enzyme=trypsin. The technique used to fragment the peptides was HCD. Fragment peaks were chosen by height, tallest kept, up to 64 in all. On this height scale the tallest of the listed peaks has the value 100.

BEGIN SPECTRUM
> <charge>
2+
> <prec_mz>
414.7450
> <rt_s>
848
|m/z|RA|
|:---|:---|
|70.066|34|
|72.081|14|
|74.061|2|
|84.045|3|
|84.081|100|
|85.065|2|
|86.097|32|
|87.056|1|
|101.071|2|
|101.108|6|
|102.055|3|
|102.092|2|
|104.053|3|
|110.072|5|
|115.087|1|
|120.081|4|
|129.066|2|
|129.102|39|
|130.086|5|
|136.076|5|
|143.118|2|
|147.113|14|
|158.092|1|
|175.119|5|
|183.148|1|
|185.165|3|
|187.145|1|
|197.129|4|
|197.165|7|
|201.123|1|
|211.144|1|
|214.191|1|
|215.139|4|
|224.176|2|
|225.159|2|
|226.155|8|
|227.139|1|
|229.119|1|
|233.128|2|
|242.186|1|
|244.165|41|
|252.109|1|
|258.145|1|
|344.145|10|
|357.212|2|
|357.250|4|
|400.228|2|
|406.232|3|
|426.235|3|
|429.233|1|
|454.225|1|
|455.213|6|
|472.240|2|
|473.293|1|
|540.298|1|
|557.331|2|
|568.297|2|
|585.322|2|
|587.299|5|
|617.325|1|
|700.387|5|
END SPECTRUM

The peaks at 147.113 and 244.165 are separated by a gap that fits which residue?
Spacing 97.052 -> proline (P), residue mass 97.053.

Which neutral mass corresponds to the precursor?
That works out to 827.475 Da: (m/z − 1.00728) × 2.

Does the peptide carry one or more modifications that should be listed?
No, none to report.

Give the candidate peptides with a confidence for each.
KLDDLPK 0.99

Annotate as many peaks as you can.
y1 (147.113) | y2 (244.165) | y3 (357.250) | y5 (587.299) | y6 (700.387) | b2 (242.186) | b3 (357.212) | b4 (472.240) | b5 (585.322) | y1-H2O (129.102) | y1-NH3 (130.086) | y2-H2O (226.155) | y2-NH3 (227.139) | b2-H2O (224.176) | b2-NH3 (225.159) | b4-H2O (454.225) | b4-NH3 (455.213) | b5-NH3 (568.297) | a1 (101.108) | a2 (214.191) | a5 (557.331) | precursor-NH3^2+ (406.232) | internal LP-CO (183.148) | internal LD-CO (201.123) | internal LP (211.144) | internal LD (229.119) | internal LDD (344.145) | P immonium (70.066) | K-NH3 immonium (84.081) | L/I immonium (86.097)

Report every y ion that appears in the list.
y1, y2, y3, y5 and y6.

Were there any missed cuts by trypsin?
The missed-cleavage count is 1, with no cut after K1.

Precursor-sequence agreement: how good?
Computed m/z 414.7449, giving +0.2 ppm error.

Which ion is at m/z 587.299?
That's y5 at m/z 587.299, in other words the last 5 residues (DDLPK), charge 1+.